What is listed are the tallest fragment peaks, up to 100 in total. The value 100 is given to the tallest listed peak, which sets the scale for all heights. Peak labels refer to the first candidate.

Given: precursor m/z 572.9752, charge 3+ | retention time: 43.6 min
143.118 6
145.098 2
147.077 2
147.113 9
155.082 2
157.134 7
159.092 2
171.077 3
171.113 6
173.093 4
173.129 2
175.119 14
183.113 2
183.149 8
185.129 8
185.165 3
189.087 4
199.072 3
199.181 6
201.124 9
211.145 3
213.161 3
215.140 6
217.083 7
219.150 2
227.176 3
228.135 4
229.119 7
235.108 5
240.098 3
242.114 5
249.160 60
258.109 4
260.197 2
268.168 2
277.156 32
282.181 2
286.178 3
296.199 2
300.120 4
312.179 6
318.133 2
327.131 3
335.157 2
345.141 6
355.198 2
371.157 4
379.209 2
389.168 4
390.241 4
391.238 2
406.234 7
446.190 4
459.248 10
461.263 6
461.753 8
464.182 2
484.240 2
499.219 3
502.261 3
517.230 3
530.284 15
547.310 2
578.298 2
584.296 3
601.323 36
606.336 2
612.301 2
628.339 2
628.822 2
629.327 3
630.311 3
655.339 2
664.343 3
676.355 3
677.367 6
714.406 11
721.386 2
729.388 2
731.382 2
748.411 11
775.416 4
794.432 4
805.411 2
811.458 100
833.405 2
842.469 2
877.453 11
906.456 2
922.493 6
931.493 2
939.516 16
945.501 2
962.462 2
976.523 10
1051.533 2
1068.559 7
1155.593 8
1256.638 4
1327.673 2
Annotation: {"int(AT-28)": 145.098, "int(AT-18)": 155.082, "int(IA-28)": 157.134, "int(TS-18)": 171.077, "int(AT)": 173.093, "y1": 175.119, "int(PI-28)": 183.149, "int(IA)": 185.129, "int(TS)": 189.087, "int(SE-18)": 199.072, "int(LI-28)": 199.181, "int(PI)": 211.145, "int(SE)": 217.083, "int(LI)": 227.176, "int(EQ-18)": 240.098, "a2": 249.160, "int(EQ)": 258.109, "int(IAT-18)": 268.168, "b2": 277.156, "int(PIA)": 282.181, "int(IAT)": 286.178, "int(TSE-18)": 300.120, "y2": 312.179, "int(TSE)": 318.133, "int(SEQ-18)": 327.131, "int(SEQ)": 345.141, "int(ATSE)": 389.168, "b3": 390.241, "y7(2+)": 406.234, "int(TSEQ)": 446.190, "y3": 459.248, "y8-17(2+)": 461.753, "y4": 530.284, "y10(2+)": 578.298, "y5-17": 584.296, "y5": 601.323, "y11(2+)": 628.822, "y11(2+) M+1": 629.327, "y12-18(2+)": 655.339, "y12(2+)": 664.343, "y6": 714.406, "y7-17": 794.432, "y7": 811.458, "b8": 906.456, "y8-17": 922.493, "y8": 939.516, "y9-17": 1051.533, "y9": 1068.559, "y10": 1155.593, "y11": 1256.638, "y12": 1327.673}
Top hit: YLIATSEQPIAAFHR
ID confidence: 99%
Could also be: none
Theoretical neutral mass: 1715.8995 Da | Mass error: +2.5 ppm | Backbone bonds with an ion: 13 of 14 | Neutral mass: 1715.904 Da | Residues the ladder does not order: Y1-L2

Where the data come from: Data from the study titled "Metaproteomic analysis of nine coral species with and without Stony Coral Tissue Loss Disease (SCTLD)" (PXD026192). Coral skeleton with tissue was lysed in 5% SDS by brushing and tip sonication, then reduced (DTT), alkylated (CAA) and trypsin-digested on micro S-traps; label-free bottom-up LC-MS/MS on an Orbitrap Fusion Lumos. Conditions of this sample: organism: Pseudodiploria clivosa; material: coral nubbin (tissue with skeleton). enzyme=trypsin. What were the spectra measured on? Orbitrap Fusion Lumos.